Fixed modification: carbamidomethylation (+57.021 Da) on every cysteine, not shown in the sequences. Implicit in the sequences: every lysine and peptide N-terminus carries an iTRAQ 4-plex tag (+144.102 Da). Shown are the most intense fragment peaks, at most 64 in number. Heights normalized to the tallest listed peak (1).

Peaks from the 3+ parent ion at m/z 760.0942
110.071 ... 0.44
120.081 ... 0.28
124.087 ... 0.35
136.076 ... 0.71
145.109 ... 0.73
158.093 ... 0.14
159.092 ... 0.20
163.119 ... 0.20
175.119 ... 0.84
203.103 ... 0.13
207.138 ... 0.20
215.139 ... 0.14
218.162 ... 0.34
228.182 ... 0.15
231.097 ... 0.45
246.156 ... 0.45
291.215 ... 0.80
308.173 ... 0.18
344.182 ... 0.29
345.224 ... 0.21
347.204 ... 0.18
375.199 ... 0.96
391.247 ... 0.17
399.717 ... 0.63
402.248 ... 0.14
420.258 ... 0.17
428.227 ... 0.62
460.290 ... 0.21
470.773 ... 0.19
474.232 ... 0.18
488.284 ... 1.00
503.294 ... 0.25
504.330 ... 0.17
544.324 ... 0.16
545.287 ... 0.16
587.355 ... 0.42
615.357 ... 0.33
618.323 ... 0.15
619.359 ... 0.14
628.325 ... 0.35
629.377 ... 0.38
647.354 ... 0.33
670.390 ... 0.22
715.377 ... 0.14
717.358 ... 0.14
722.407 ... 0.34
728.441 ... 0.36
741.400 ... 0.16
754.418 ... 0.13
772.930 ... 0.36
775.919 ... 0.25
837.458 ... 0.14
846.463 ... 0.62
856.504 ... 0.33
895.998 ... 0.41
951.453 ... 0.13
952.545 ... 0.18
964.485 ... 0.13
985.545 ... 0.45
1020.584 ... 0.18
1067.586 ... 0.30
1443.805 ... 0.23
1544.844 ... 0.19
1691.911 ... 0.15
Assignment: TEIVFTGEKEQLAQAVAR - near certain, 99%
Modifications: only the fixed ones; Chemical formula: C95[13C]6H168N26[15N]2O31; Theoretical neutral mass: 2277.2572 Da; Precursor error: +1.6 ppm; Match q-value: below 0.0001; Protein match: Vigilin (Hdlbp, Q8VDJ3); Species: Mus musculus; Neutral mass: 2277.261 Da; Order taken from the database: G7-E8, Q14-A15, V16-A17
Fragment matches: [(120.081, "F immonium"), (145.109, "tag ion"), (158.093, "y1-NH3"), (175.119, "y1"), (218.162, "a1"), (246.156, "b1"), (345.224, "y3"), (347.204, "a2"), (375.199, "b2"), (402.248, "int. EK"), (460.290, "a3"), (488.284, "b3"), (544.324, "y5"), (587.355, "b4"), (615.357, "y6"), (629.377, "y10(2+)"), (722.407, "y12(2+)"), (728.441, "y7"), (754.418, "precursor-NH3(3+)"), (772.930, "y13(2+)"), (775.919, "b11(2+)"), (837.458, "y14-H2O(2+)"), (846.463, "y14(2+)"), (856.504, "y8"), (895.998, "y15(2+)"), (952.545, "y16(2+)"), (985.545, "y9"), (1443.805, "y12"), (1544.844, "y13"), (1691.911, "y14")]

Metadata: The origin of the sample is Mus musculus. Recorded for this sample: material: sperm; itraq mix: Cmtm4 knockout and wild type. Protease for the digest: trypsin. Instrument used: Q Exactive.